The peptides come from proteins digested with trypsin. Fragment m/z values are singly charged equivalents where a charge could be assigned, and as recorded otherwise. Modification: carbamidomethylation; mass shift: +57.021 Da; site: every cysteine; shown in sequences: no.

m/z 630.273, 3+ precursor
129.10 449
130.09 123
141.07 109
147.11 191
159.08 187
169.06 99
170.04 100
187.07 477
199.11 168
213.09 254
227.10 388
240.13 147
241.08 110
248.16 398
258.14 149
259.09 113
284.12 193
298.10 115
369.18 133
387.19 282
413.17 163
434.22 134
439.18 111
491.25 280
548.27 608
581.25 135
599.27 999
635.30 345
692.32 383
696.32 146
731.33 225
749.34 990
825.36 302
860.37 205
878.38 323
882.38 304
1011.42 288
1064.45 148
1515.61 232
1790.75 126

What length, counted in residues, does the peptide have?
Length: 19 residues.

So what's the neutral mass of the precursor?
Evaluating 3 × (m/z − 1.00728) gives 1887.797 Da.

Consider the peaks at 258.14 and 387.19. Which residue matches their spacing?
They sit 129.05 apart, and that matches glutamate (E) (residue mass 129.04).

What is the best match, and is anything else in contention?
- KEEPDPEGEEGGSGGGETK (prob. 99%)

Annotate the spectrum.
129.10,y1-H2O
130.09,y1-NH3
147.11,y1
159.08,EG-CO internal
169.06,EG-H2O internal
187.07,EG internal
199.11,EP-CO internal
213.09,PD internal
227.10,EP internal
240.13,b2-H2O
241.08,EE-H2O internal
248.16,y2
258.14,b2
259.09,EE internal
284.12,PEG internal
369.18,b3-H2O
387.19,b3
413.17,PEGE internal
434.22,y4
439.18,EPDP internal
491.25,y5
548.27,y6
581.25,b5-H2O
599.27,b5
635.30,y7
692.32,y8
696.32,b6
731.33,y9-H2O
749.34,y9
825.36,b7
860.37,y10-H2O
878.38,y10
882.38,b8
1011.42,b9
1064.45,y12